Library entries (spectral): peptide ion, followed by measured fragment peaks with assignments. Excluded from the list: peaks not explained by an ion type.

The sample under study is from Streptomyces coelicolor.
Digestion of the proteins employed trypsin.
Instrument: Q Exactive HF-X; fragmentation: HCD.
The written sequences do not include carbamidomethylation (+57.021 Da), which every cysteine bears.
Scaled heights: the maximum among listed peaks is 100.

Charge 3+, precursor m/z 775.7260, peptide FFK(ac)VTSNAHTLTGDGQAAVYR
101.07 <6> Q immonium, 110.07 <24> H immonium, 120.08 <100> F immonium, 126.09 <97> K(ac)-NH3 immonium, 136.08 <13> Y immonium, 143.12 <13> K(ac) immonium, 159.08 <3> int(TG), 175.12 <14> y1, 187.14 <4> int(TL-CO), 197.13 <3> int(TL-H2O)
201.12 <3> int(VT), 209.10 <3> int(AH), 215.14 <4> int(TL), 239.11 <5> int(HT), 242.19 <22> int(K(ac)V-CO), 267.15 <59> a2, 270.18 <8> int(K(ac)V), 295.14 <15> b2, 318.18 <13> int(FK(ac)), 321.15 <3> y2-NH3
338.18 <7> y2, 371.23 <4> int(K(ac)VT), 410.18 <3> int(SNAH), 417.25 <4> int(FK(ac)V), 437.25 <5> y3, 465.25 <64> b3, 508.29 <6> y4, 579.33 <8> y5, 685.84 <9> y13-H2O 2+, 694.85 <9> y13 2+
730.36 <4> y14 2+, 764.40 <29> y7, 787.39 <4> y15 2+, 821.91 <4> y16-H2O 2+, 822.40 <5> y16-H2O 2+ M+1, 830.91 <7> y16 2+, 831.40 <8> y16 2+ M+1, 872.42 <15> y17-H2O 2+, 879.43 <5> y8, 881.43 <27> y17 2+
921.96 <10> y18-H2O 2+, 922.46 <12> y18-NH3 2+, 930.96 <22> y18 2+, 936.45 <23> y9, 994.51 <3> b19 2+, 1007.01 <5> y19-H2O 2+, 1007.51 <8> y19-NH3 2+, 1016.02 <17> y19 2+, 1037.50 <31> y10, 1150.58 <19> y11
1251.63 <22> y12, 1388.69 <7> y13, 1459.74 <3> y14
Reliability: 0.99

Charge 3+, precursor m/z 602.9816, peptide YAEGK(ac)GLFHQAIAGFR
101.07 <2> Q immonium, 102.06 <4> E immonium, 110.07 <18> H immonium, 120.08 <16> F immonium, 126.09 <48> K(ac)-NH3 immonium, 136.08 <100> Y immonium, 143.12 <4> K(ac) immonium, 158.09 <2> y1-NH3, 171.11 <2> int(GL), 173.09 <3> int(AE-CO)
175.12 <14> y1, 201.09 <4> int(AE), 207.11 <51> a2, 228.13 <23> int(GK(ac)), 235.11 <22> b2, 266.12 <2> int(HQ), 285.16 <5> int(GK(ac)G), 339.17 <7> int(EGK(ac)-H2O), 357.18 <3> int(EGK(ac)), 379.21 <6> y3
414.20 <2> int(EGK(ac)G), 433.22 <2> y4-NH3, 450.25 <20> y4, 523.78 <4> y9 2+, 563.33 <7> y5, 580.32 <2> y10 2+, 600.33 <2> y11-NH3 2+, 608.83 <9> y11 2+, 634.37 <19> y6, 693.89 <4> y12 2+
722.40 <11> y13 2+, 745.41 <3> y7-NH3, 762.43 <20> y7, 777.91 <8> y14-H2O 2+, 778.41 <10> y14-NH3 2+, 786.91 <7> y14 2+, 787.42 <9> y14 2+ M+1, 822.44 <9> y15 2+, 882.46 <3> y8-NH3, 899.48 <18> y8
1046.55 <12> y9, 1159.64 <2> y10, 1216.66 <7> y11
Reliability: 0.99

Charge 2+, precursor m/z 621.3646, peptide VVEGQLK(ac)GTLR
101.07 <9> Q immonium, 102.06 <7> E immonium, 126.09 <61> K(ac)-NH3 immonium, 143.12 <7> K(ac) immonium, 158.09 <5> y1-NH3, 171.15 <100> a2, 175.12 <37> y1, 199.14 <49> b2, 288.20 <7> y2, 297.12 <15> int(EGQ-H2O)
315.13 <7> int(EGQ), 328.19 <5> b3, 389.25 <21> y3, 446.27 <46> y4, 616.38 <37> y5, 729.46 <32> y6, 897.51 <4> y8-NH3, 914.54 <54> y8, 1025.57 <10> y9-H2O, 1043.58 <84> y9
1142.65 <5> y10
Reliability: 0.99